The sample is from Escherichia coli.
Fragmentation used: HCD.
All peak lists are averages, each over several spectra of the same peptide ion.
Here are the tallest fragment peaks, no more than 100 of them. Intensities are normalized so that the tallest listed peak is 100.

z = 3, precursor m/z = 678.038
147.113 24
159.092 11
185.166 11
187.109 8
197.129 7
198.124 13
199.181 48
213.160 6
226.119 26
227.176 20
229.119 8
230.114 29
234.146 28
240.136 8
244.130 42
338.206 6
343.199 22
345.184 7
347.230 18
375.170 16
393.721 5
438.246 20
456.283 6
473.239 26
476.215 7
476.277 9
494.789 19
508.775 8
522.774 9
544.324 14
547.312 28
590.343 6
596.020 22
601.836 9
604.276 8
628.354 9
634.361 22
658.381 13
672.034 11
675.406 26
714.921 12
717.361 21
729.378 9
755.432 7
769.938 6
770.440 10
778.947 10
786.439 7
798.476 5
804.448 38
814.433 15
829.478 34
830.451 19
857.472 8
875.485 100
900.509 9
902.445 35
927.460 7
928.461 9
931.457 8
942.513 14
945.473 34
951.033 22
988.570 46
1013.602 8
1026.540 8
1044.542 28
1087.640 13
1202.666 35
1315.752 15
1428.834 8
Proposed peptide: MN(+0.98)KTQLIDVIAEKAELSK
Match probability: 0.99
Lower-ranked matches: none in contention
Formula: C88H154N22O30S
Theoretical neutral mass: 2031.0922 Da
Bond coverage: 17 of 17
Source protein: DNA-binding protein HU-alpha (hupA, P0ACF0)
Protein positions: 1-18
Protein's organism: Escherichia coli
Residues the ladder does not order: none
Peak labels: y1 147.113 | y2 234.146 | y3 347.230 | y4 476.277 | y5 547.312 | y6 675.406 | y6++ 338.206 | y7 804.448 | y8 875.485 | y8++ 438.246 | y9 988.570 | y9++ 494.789 | y10 1087.640 | y10++ 544.324 | y11 1202.666 | y11++ 601.836 | y12 1315.752 | y12++ 658.381 | y13 1428.834 | y13++ 714.921 | y15++ 829.478 | y16+++ 596.020 | y17++ 951.033 | y17+++ 634.361 | b3 375.170 | b4 476.215 | b5 604.276 | b6 717.361 | b7 830.451 | b8 945.473 | b8++ 473.239 | b9 1044.542 | b9++ 522.774 | y7-H2O 786.439 | y7-H2O++ 393.721 | y8-H2O 857.472 | y14-NH3++ 770.440 | b8-H2O 927.460 | b9-H2O 1026.540 | p-H2O+++ 672.034 | int(VI-CO) 185.166 | int(LI-CO) 199.181 | int(VI) 213.160 | int(LI) 227.176 | int(ID) 229.119 | int(TQ) 230.114 | int(N(+0.98)K) 244.130 | int(TQL) 343.199 | int(N(+0.98)KT) 345.184 | int(TQLI) 456.283